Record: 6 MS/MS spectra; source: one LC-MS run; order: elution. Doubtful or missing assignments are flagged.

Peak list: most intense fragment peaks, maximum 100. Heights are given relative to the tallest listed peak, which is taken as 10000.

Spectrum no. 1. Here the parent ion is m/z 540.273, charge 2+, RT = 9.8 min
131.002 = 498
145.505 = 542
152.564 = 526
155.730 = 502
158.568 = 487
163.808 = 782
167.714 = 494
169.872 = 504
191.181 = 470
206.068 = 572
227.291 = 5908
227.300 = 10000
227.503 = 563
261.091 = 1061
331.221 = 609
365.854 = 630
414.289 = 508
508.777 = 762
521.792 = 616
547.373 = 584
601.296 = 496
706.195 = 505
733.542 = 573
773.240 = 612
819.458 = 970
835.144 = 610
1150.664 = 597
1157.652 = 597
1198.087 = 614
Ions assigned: nothing assigned
Best hit: no confident match
Measured neutral mass: 1078.531 Da

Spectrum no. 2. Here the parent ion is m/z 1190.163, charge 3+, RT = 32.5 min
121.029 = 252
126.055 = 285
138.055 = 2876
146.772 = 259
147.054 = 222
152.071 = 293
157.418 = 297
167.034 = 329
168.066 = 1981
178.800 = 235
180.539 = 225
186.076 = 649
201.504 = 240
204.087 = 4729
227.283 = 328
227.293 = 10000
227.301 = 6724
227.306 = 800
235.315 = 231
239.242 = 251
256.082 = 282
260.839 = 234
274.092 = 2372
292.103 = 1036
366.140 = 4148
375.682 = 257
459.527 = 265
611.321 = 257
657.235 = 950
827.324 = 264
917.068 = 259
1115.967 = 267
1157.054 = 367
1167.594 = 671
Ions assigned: nothing assigned
Best hit: no confident match
Measured neutral mass: 3567.467 Da

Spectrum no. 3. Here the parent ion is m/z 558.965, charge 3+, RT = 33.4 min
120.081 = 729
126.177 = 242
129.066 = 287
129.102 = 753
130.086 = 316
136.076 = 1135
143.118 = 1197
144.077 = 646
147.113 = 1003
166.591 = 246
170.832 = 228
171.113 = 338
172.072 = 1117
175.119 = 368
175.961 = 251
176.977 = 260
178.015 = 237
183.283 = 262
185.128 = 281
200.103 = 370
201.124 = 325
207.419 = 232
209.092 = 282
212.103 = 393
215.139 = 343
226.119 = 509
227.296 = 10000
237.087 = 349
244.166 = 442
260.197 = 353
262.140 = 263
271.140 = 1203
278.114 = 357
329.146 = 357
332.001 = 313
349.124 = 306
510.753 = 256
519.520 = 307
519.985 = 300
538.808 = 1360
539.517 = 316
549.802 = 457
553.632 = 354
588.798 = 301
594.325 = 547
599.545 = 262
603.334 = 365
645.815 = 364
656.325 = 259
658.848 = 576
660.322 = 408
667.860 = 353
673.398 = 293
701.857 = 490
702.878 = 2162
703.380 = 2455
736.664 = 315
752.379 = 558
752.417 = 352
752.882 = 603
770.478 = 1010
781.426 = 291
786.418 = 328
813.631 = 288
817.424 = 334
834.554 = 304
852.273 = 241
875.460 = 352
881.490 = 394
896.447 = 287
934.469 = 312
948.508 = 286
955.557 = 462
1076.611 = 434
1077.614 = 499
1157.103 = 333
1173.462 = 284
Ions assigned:
147.113: y1 +K
260.197: y2 +I
1076.611: y10
538.808: y10++
603.334: y11++ +E
702.878: y13++ +AQ
752.417: y14++ +V
172.072: b2 +NG
271.140: b3 +V
129.102: y1-H2O
130.086: y1-NH3
594.325: y11-H2O++
658.848: y12-NH3++
144.077: a2
329.146: AQE internal
703.380: y13++ M+1
1077.614: y10 M+1
Best hit: NGVAQEPVHLDSPAIK
Probability correct: 0.90
Bond coverage: 6 of 15
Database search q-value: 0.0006
Measured neutral mass: 1673.873 Da

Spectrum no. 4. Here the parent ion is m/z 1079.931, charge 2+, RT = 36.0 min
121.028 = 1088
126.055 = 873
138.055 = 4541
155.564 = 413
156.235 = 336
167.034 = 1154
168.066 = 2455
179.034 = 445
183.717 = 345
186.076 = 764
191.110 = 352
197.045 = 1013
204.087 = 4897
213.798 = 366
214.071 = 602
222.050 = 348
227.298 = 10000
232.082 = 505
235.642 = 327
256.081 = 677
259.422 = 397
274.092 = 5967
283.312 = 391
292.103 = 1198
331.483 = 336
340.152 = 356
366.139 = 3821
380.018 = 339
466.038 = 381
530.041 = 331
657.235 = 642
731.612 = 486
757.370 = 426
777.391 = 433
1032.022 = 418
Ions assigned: nothing assigned
Best hit: no reliable match
Measured neutral mass: 2157.847 Da

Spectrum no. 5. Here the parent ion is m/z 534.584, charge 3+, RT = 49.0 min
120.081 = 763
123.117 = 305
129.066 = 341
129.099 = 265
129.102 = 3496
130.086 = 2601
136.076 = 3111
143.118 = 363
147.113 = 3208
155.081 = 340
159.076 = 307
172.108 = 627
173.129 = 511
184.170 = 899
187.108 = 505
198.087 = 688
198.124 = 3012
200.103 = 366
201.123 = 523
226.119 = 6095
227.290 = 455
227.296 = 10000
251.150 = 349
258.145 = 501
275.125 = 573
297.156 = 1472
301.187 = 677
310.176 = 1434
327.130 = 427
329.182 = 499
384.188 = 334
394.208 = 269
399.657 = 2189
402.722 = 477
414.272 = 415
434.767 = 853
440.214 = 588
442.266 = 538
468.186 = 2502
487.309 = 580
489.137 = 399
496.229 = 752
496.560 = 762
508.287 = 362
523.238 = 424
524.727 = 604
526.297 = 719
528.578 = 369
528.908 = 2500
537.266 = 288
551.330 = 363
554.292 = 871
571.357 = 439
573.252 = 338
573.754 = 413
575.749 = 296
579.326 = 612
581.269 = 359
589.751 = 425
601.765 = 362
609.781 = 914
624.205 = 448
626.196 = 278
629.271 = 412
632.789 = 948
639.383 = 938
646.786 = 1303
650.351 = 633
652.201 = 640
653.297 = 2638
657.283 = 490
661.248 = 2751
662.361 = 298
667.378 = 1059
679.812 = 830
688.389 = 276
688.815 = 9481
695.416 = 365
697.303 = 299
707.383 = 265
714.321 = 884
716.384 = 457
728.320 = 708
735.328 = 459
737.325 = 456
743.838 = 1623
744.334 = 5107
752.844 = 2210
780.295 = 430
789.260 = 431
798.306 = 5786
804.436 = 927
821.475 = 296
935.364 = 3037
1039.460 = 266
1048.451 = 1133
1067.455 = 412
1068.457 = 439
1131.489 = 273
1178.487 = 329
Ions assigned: nothing assigned
Best hit: no reliable match
Measured neutral mass: 1600.730 Da

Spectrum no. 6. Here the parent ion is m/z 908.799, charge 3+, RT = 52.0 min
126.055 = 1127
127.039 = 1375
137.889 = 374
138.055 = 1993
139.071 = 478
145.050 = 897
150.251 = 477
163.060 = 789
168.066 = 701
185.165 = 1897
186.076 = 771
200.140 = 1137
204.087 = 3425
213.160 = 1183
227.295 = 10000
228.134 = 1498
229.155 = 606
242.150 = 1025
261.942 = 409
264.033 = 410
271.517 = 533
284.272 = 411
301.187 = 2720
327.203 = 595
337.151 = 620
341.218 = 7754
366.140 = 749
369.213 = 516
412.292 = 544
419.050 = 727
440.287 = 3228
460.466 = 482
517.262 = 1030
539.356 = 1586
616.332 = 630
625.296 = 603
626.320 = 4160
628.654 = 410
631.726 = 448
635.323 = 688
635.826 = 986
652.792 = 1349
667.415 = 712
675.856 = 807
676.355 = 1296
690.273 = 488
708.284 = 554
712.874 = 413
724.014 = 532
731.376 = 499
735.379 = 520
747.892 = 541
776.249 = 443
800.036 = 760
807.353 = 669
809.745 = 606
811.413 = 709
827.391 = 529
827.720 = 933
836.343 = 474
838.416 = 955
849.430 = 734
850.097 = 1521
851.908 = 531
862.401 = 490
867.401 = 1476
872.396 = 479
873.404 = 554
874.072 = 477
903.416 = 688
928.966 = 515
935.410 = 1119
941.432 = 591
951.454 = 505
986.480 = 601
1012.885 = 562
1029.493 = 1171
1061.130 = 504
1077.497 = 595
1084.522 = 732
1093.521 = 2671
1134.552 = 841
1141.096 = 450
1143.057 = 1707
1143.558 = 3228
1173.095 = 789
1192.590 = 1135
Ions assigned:
301.187: y3 +PGK
517.262: y5 +SE
616.332: y6 +V
626.320: y12++
675.856: y13++ +V
811.413: y16++ +EAA
1029.493: y20++
1093.521: y21++ +Q
1143.057: y22++ +V
1192.590: y23++ +V
213.160: b2 +VI
341.218: b3 +Q
440.287: b4 +V
539.356: b5 +V
667.415: b6 +Q
1084.522: y21-H2O++
1134.552: y22-NH3++
185.165: a2
412.292: a4
242.150: AAV internal
327.203: QVV internal
676.355: y13++ M+1
1143.558: y22++ M+1
Best hit: VIQVVQSDSFEAAVPSNSHIVSEPGK
Probability correct: 0.90
Bond coverage: 11 of 25
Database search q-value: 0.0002
Measured neutral mass: 2723.375 Da

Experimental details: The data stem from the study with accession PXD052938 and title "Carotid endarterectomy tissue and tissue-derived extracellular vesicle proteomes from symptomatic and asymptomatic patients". The sample comes from Homo sapiens. Carotid endarterectomy specimens from symptomatic and asymptomatic patients were dissected into the maximally diseased plaque zone and adjacent marginal zones. Extracellular vesicles were isolated from each region and profiled by label-free proteomics alongside a subset of intact tissues. The aim is to see how the plaque vesicle proteome differs by symptom status and tissue region. Tissue was pulverised and extracted in RIPA buffer. EVs were isolated by collagenase digestion, size exclusion chromatography and density gradient ultracentrifugation. Digestion used the PreOmics iST kit (Lys-C/trypsin). Label-free LC-MS/MS was run on an Orbitrap Exploris 480. Proteolytic enzyme: trypsin. The peptide ions were fragmented by HCD; the mass spectrometer was Orbitrap Exploris 480.